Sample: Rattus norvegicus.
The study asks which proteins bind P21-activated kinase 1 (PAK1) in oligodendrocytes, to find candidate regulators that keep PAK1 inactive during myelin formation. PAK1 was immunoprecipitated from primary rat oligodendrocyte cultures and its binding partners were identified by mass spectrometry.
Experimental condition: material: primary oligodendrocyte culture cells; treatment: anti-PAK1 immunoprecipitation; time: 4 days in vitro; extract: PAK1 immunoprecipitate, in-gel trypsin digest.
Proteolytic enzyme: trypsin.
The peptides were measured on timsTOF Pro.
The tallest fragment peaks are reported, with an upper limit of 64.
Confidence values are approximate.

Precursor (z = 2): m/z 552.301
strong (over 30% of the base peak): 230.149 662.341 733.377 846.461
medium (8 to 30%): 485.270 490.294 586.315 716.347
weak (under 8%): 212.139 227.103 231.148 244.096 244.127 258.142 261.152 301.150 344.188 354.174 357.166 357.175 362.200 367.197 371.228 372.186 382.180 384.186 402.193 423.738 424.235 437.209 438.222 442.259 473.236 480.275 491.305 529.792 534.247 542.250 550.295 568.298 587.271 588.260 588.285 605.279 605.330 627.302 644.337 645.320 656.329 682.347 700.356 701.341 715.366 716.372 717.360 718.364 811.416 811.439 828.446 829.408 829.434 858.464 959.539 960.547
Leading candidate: [+57.0215]-SILAGDKTNK
Reliability: 90%
PTMs: carbamidomethylation on the N-terminus; Matched intensity: 72%; Bond coverage: 8 of 9; Protein match: Serine/threonine-protein kinase PAK 1 (Pak1, P35465); Neutral mass: 1102.587 Da; Order not fixed by the main ion series: N9-K10
Annotation:
261.152	y2
362.200	y3
490.294	y4
605.330	y5
662.341	y6
733.377	y7
367.197	y7²⁺
846.461	y8
423.738	y8²⁺
959.539	y9
480.275	y9²⁺
258.142	b2
371.228	b3
442.259	b4
244.127	y2-NH3
344.188	y3-H2O
588.285	y5-NH3
644.337	y6-H2O
645.320	y6-NH3
715.366	y7-H2O
716.347	y7-NH3
828.446	y8-H2O
829.434	y8-NH3
230.149	a2
301.150	int. GDK
357.175	int. LAGD
372.186	int. AGDK
402.193	int. GDKT